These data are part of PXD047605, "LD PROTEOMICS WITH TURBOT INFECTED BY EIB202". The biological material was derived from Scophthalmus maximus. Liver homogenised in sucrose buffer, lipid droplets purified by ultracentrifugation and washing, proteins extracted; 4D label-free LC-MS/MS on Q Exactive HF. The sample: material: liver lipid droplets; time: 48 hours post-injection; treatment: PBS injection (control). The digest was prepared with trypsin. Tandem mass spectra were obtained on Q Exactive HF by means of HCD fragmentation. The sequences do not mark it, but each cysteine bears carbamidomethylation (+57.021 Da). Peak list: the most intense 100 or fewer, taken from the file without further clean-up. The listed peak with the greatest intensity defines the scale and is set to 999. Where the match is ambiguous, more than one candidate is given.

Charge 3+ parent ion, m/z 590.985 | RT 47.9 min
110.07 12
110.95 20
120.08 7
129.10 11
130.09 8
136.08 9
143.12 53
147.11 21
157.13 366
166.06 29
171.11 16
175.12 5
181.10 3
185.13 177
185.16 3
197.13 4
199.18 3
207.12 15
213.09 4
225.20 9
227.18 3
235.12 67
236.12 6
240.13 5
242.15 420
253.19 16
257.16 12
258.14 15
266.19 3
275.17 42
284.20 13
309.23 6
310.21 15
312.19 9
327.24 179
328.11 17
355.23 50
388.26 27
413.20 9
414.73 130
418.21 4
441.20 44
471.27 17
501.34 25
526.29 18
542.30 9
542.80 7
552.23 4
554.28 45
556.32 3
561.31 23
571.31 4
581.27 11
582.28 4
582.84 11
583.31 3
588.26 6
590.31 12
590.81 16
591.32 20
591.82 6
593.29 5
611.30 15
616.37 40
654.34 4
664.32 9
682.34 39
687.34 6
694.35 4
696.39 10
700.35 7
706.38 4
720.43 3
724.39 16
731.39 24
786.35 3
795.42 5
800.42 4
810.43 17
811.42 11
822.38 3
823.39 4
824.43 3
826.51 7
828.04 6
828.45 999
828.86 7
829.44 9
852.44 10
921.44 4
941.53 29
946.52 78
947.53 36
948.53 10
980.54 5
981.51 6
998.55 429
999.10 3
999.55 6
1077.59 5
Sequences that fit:
#1 DFGKHLLEVDDLLQK selected as M+1	fairly high
PTMs: none; Elemental formula: C80H128N20O25; Bonds covered: 6 of 14; Measured neutral mass: 1769.933 Da (M+1 peak); Order taken from the database: D1-V9
Matched peaks:
| m/z | ion |
|---|---|
| 110.07 | immonium H |
| 120.08 | immonium F |
| 129.10 | y(1)-H2O |
| 130.09 | y(1)-NH3 |
| 147.11 | y(1) |
| 257.16 | y(2)-H2O |
| 258.14 | y(2)-NH3 |
| 275.17 | y(2) |
| 388.26 | y(3) |
| 501.34 | y(4) |
| 616.37 | y(5) |
| 731.39 | y(6) |